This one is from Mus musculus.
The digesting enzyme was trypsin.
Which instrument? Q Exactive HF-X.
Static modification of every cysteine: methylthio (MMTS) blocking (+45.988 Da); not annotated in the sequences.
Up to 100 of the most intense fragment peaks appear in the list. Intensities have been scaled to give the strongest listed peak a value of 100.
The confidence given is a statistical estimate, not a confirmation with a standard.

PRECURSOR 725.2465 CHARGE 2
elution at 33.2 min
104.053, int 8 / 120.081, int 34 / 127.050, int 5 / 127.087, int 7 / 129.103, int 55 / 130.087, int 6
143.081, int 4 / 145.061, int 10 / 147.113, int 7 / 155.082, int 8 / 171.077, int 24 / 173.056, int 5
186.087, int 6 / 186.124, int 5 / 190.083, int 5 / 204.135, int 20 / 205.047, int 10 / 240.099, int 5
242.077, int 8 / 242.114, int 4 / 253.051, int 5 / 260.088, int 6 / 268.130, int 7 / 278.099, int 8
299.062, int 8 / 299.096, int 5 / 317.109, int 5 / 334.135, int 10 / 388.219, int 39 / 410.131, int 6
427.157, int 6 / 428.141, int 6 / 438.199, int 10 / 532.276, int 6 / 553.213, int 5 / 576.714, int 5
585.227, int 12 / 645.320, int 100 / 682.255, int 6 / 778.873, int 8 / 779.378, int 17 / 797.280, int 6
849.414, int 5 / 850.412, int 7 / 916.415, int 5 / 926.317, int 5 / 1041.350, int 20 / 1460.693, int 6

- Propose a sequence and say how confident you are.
  * MCKDEDECAEGK (secure)

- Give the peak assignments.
  y1 (147.113), y2 (204.135), y5 (553.213), y6 (682.255), y7 (797.280), y8 (926.317), y9 (1041.350), y10 2+ (585.227), y1-H2O (129.103), y1-NH3 (130.087), y2-H2O (186.124), y10-NH3 2+ (576.714), a2 (253.051), M immonium (104.053)